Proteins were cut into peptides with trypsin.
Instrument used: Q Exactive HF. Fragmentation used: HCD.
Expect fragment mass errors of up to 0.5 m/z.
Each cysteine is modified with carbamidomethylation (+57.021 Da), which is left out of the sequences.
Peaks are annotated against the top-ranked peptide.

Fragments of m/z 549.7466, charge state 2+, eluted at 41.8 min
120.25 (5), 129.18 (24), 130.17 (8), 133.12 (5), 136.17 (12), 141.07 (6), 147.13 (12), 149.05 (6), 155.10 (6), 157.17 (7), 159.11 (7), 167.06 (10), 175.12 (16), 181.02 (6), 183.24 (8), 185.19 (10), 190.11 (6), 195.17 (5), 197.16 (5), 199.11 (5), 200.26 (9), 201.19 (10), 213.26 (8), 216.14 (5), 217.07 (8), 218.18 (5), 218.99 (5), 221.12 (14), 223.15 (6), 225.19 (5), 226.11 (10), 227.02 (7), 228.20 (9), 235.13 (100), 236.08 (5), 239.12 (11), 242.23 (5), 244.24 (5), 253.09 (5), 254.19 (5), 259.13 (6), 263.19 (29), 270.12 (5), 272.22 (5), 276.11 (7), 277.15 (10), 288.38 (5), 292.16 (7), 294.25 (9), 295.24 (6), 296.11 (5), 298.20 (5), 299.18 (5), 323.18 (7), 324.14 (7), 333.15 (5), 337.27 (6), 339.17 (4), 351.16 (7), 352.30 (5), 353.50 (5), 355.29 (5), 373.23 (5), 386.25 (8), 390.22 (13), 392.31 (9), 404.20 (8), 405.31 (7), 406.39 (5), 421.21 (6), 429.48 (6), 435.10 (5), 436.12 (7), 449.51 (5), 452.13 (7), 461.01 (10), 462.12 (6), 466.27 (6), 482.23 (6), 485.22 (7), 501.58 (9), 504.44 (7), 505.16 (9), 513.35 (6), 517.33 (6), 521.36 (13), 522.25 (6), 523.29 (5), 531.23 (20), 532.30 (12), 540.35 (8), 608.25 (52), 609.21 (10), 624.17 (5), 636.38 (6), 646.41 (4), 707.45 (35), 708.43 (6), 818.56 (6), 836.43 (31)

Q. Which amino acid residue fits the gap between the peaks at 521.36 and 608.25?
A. The match is serine (S): gap 86.89, residue mass 87.03.

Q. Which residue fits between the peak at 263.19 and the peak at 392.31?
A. Delta = 129.12; match: glutamate (E) (residue mass 129.04).

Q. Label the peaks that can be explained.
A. y1 +R (175.12), y3 +NT (390.22), y4 +M (521.36), y5 +S (608.25), y6 +V (707.45), y7 +E (836.43), b2 +DF (263.19), b3 +E (392.31), y1-H2O (157.17), y3-NH3 (373.23), a2 (235.13), y5 isotope (609.21), y6 isotope (708.43)

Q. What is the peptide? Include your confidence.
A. DFEVSMNTR - 0.99

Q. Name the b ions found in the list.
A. b2 and b3.

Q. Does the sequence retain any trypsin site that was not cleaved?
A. Missed cleavages: none.

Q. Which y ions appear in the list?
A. y1, y3, y4, y5, y6 and y7.